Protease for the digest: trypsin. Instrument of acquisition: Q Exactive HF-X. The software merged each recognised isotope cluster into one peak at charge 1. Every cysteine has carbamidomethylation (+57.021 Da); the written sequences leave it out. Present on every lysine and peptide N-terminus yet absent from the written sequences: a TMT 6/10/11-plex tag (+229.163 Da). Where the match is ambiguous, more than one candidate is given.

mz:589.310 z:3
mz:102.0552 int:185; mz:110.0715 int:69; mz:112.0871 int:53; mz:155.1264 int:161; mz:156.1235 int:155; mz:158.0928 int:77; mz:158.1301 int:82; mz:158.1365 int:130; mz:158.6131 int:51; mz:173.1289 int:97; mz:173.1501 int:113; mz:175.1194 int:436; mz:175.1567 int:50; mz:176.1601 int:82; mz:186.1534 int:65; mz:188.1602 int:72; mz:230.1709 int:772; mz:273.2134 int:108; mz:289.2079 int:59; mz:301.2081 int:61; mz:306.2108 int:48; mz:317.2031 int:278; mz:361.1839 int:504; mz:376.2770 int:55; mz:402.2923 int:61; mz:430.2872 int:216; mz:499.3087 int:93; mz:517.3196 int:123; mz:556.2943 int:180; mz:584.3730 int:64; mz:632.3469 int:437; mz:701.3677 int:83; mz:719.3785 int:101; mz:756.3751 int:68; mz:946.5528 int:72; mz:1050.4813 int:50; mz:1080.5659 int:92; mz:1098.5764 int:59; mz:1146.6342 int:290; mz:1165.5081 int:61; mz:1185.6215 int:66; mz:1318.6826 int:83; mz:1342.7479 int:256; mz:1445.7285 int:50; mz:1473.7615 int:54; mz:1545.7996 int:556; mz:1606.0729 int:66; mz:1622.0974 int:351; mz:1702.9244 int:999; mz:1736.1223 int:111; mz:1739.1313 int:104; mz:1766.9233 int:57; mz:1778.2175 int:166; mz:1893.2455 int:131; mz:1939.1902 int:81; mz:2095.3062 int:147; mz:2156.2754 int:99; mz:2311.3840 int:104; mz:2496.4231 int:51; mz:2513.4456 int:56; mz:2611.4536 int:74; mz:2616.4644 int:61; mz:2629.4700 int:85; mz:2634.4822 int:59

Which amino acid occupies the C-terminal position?
Arginine (R)

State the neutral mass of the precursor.
From (m/z − 1.00728) × 3 we get 1764.908 Da.

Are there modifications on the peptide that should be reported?
Yes. On the peptide: oxidation on M2.

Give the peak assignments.
102.0552: imm(E)
112.0871: imm(R-NH3)
158.0928: y1-NH3
175.1194: y1
230.1709: cleaved tag
273.2134: a1
301.2081: b1
361.1839: y3
556.2943: b4-CH4SO
756.3751: b6-CH4SO
946.5528: y6
1146.6342: y8
1318.6826: y10
1445.7285: b10-NH3

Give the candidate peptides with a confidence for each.
#1 AM(ox)GDAEIKDGER, 0.99